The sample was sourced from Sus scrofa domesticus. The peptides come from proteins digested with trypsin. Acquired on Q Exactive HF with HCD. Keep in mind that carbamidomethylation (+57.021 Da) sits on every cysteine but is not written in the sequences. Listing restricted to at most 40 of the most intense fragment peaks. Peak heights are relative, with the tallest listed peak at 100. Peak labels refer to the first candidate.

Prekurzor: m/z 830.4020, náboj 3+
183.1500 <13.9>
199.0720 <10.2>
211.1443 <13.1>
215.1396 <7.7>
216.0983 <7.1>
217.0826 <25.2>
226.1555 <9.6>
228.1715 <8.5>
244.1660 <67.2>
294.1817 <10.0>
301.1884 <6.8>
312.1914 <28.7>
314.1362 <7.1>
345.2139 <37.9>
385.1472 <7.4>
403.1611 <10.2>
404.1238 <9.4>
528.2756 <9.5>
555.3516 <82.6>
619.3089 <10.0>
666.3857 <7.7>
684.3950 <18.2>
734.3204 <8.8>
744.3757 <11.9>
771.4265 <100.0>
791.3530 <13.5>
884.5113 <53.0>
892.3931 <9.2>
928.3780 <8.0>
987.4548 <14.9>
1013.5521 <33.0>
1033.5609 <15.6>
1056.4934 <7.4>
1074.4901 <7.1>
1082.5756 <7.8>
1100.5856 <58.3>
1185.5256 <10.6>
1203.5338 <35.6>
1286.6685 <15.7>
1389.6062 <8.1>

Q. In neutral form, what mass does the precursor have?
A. The m/z less the proton mass (1.00728), all multiplied by 3, is 2488.184 Da.

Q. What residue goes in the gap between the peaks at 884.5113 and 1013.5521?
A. The residue matching the gap of 129.0408 is glutamate (E), residue mass 129.0426.

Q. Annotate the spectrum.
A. 771.4265 = y_7, 555.3516 = y_5, 244.1660 = y_2, 1100.5856 = y_10, 884.5113 = y_8, 345.2139 = y_3, 1203.5338 = b_11, 1013.5521 = y_9, 312.1914 = int PIT, 217.0826 = int ES, 684.3950 = y_6, 1286.6685 = y_11, 987.4548 = b_9, 211.1443 = b_2-NH3, 744.3757 = b_6, 1185.5256 = b_11-H2O, 199.0720 = int ES-H2O, 403.1611 = int SEW, 294.1817 = int PIT-H2O, 226.1555 = y_2-H2O, 404.1238 = int CEN, 228.1715 = b_2, 1389.6062 = b_12, 1082.5756 = y_10-H2O, 666.3857 = y_6-H2O, 215.1396 = int IT, 1074.4901 = b_10, 314.1362 = int SEP

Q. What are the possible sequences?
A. VKCENLGGESEWSEISEPITPK - high

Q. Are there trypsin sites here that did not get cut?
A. 1 skipped, after K2.